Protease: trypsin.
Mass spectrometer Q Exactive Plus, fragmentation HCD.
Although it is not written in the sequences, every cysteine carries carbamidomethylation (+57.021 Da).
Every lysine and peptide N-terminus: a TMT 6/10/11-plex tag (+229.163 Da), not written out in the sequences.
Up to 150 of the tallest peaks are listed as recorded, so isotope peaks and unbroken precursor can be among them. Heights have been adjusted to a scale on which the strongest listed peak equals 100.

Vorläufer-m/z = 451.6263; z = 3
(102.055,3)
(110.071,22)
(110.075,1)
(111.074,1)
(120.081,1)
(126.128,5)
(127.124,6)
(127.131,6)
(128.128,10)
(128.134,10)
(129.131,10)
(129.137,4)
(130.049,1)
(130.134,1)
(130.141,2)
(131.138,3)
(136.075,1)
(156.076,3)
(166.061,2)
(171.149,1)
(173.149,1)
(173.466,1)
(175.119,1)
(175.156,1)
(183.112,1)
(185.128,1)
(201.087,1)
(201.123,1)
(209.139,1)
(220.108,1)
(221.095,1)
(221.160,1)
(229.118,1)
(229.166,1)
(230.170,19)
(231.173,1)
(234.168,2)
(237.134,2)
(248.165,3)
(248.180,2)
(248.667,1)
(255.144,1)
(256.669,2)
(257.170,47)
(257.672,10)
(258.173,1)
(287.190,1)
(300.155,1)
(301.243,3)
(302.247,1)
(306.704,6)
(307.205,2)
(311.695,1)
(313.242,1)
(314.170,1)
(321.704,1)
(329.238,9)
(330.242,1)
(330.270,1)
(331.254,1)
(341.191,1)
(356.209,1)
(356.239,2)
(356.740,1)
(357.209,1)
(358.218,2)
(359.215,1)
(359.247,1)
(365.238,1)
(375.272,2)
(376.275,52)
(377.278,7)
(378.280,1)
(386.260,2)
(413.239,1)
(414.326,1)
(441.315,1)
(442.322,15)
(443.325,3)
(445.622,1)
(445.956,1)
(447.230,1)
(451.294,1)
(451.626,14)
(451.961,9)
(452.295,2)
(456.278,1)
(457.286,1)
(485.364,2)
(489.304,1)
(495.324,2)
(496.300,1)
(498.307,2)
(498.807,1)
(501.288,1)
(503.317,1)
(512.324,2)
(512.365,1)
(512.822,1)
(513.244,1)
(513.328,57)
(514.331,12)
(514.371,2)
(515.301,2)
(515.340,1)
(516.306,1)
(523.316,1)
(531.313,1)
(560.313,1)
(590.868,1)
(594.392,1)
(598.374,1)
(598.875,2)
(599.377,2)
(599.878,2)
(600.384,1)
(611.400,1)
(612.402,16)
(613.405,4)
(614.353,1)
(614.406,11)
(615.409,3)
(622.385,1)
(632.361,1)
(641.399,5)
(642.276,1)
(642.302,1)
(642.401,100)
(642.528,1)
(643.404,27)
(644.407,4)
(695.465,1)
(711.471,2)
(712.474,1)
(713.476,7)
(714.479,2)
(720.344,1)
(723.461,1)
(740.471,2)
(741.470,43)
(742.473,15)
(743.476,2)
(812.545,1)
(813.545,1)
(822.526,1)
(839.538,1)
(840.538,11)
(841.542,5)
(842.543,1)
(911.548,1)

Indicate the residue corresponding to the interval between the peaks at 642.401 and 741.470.
The distance between the peaks is 99.069, which fits the residue mass of valine (V), 99.068.

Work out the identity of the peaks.
376.275 -> y1, 513.328 -> y2, 257.170 -> y2^2+, 612.402 -> y3, 306.704 -> y3^2+, 711.471 -> y4, 356.239 -> y4^2+, 911.548 -> y6, 456.278 -> y6^2+, 329.238 -> b1, 442.322 -> b2, 642.401 -> b4, 741.470 -> b5, 840.538 -> b6, 489.304 -> b7^2+, 359.247 -> y1-NH3, 495.324 -> y2-H2O, 594.392 -> y3-H2O, 723.461 -> b5-H2O, 822.526 -> b6-H2O, 301.243 -> a1, 414.326 -> a2, 485.364 -> a3, 614.406 -> a4, 713.476 -> a5, 812.545 -> a6, 445.622 -> p-H2O^3+, 451.626 -> p^3+, 185.128 -> internal LA, 201.087 -> internal AE, 201.123 -> internal EV-CO, 209.139 -> internal VH-CO, 229.118 -> internal EV, 237.134 -> internal VH, 300.155 -> internal AEV, 314.170 -> internal LAE, 413.239 -> internal LAEV, 102.055 -> immonium E, 110.071 -> immonium H, 230.170 -> cleaved tag, 126.128 -> tag reporter, 127.124 -> tag reporter, 127.131 -> tag reporter, 128.128 -> tag reporter, 128.134 -> tag reporter, 129.131 -> tag reporter, 129.137 -> tag reporter, 130.134 -> tag reporter, 130.141 -> tag reporter, 131.138 -> tag reporter, 111.074 -> immonium H M+1, 231.173 -> cleaved tag M+1, 257.672 -> y2^2+ M+1, 258.173 -> y2^2+ M+2, 302.247 -> a1 M+1, 307.205 -> y3^2+ M+1, 330.242 -> b1 M+1, 356.740 -> y4^2+ M+1, 377.278 -> y1 M+1, 378.280 -> y1 M+2, 443.325 -> b2 M+1, 445.956 -> p-H2O^3+ M+1, 451.961 -> p^3+ M+1, 452.295 -> p^3+ M+2, 514.331 -> y2 M+1, 613.405 -> y3 M+1, 615.409 -> a4 M+1, 643.404 -> b4 M+1, 644.407 -> b4 M+2, 712.474 -> y4 M+1, 714.479 -> a5 M+1, 742.473 -> b5 M+1, 743.476 -> b5 M+2, 813.545 -> a6 M+1, 841.542 -> b6 M+1, 842.543 -> b6 M+2

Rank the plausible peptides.
VLAEVVHK, probability 0.99

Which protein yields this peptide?
Glycine cleavage system P protein (CTHT_0010930, G0S0R1, Chaetomium thermophilum), residues 323 to 330.

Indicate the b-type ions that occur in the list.
b1, b2, b4, b5, b6 and b7.

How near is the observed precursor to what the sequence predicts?
Using the theoretical m/z of 451.6270, one obtains an error of -1.7 ppm.